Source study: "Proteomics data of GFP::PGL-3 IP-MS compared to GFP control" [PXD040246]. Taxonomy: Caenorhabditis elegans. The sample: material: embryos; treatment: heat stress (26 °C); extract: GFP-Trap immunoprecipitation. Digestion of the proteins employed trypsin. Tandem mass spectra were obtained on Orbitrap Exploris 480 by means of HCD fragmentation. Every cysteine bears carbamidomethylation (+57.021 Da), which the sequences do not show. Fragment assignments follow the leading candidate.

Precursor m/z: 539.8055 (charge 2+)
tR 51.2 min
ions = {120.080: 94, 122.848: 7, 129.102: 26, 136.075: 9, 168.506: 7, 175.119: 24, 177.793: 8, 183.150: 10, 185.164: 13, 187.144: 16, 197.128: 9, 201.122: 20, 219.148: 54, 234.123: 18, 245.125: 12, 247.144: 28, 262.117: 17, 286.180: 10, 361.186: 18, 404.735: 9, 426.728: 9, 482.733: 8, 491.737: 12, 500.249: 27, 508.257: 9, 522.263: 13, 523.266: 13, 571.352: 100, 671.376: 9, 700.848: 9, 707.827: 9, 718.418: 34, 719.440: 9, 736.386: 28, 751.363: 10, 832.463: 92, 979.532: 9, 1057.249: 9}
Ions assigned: y1 +R = 175.12; y5 = 571.35; y5++ = 286.18; y6 +F = 718.42; y7 +N = 832.46; y8 +F = 979.53; b2 +VF = 247.14; b3 +N = 361.19; b4 +F = 508.26; a2 = 219.15; internal-LS = 201.12; internal-FN-CO = 234.12; internal-FP = 245.13; internal-FN = 262.12; imm F = 120.08
What it could be:
- VFNFPLSVR - 99%
Theoretical neutral mass: 1077.5971 Da
Bonds covered: 5 of 8
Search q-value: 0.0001
Species: Caenorhabditis elegans
Measured neutral mass: 1077.596 Da
Residues the ladder does not order: P5-V8